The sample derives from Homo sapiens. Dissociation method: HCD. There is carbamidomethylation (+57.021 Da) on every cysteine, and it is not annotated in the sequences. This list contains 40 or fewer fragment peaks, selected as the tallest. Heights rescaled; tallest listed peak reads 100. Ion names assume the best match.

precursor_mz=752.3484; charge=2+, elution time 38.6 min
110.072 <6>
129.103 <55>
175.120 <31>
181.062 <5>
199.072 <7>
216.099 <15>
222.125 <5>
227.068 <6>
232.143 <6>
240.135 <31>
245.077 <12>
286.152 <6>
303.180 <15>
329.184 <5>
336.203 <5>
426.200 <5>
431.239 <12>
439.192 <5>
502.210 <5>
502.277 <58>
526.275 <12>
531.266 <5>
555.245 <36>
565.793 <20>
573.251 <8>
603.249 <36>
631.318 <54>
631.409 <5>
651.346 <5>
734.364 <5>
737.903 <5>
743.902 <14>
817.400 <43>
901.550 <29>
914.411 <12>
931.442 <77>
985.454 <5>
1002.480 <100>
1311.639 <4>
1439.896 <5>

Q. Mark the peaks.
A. 175.120 = y1; 303.180 = y2; 431.239 = y3; 502.277 = y4; 631.318 = y5; 817.400 = y6; 931.442 = y7; 1002.480 = y8; 565.793 = y9^2+; 245.077 = b2; 573.251 = b5; 286.152 = y2-NH3; 914.411 = y7-NH3; 985.454 = y8-NH3; 227.068 = b2-H2O; 555.245 = b5-H2O; 329.184 = internal EKA

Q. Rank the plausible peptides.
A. EDEKANWEAQQR (very strong)